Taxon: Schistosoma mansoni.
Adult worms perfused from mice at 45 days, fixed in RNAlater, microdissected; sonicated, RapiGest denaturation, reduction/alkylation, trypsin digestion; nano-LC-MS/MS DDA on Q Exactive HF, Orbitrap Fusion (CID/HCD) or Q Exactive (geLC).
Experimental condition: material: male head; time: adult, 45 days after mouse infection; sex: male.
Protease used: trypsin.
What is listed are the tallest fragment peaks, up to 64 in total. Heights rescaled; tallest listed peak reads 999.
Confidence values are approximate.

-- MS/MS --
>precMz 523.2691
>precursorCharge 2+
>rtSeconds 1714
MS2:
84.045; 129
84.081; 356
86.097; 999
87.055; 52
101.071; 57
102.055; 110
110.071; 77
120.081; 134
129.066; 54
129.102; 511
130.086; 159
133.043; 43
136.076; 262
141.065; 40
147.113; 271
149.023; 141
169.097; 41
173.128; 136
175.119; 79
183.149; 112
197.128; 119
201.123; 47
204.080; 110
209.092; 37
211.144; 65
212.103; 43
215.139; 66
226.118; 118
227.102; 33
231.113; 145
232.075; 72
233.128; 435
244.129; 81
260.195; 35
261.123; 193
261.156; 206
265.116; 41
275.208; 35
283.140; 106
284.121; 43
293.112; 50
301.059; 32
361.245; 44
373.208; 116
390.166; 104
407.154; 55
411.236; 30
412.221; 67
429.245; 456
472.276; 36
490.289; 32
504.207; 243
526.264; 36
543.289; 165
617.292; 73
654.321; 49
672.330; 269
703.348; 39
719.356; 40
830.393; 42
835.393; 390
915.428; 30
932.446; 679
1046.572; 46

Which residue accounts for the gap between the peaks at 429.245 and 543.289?
A residue mass of 114.043, that of asparagine (N), matches the observed gap of 114.044.

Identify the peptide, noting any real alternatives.
IPYENPANK
Reliability: very strong, 99%
Close rivals: n/a

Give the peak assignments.
84.045 -> immonium E-18; 84.081 -> immonium K-17; 86.097 -> immonium L/I; 87.055 -> immonium N; 102.055 -> immonium E; 129.102 -> y1-18; 130.086 -> y1-17; 136.076 -> immonium Y; 147.113 -> y1; 169.097 -> int PA; 183.149 -> a2; 211.144 -> b2; 212.103 -> int NP; 233.128 -> int PY-28; 244.129 -> y2-17; 261.123 -> int PY; 261.156 -> y2; 265.116 -> int YE-28; 283.140 -> int NPA; 293.112 -> int YE; 390.166 -> int PYE; 407.154 -> int YEN; 411.236 -> y4-18; 412.221 -> y4-17; 429.245 -> y4; 504.207 -> int PYEN; 526.264 -> y5-17; 543.289 -> y5; 617.292 -> b5; 654.321 -> y6-18; 672.330 -> y6; 835.393 -> y7; 915.428 -> y8-17; 932.446 -> y8

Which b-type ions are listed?
b2 and b5.

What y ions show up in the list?
y1, y2, y4, y5, y6, y7 and y8.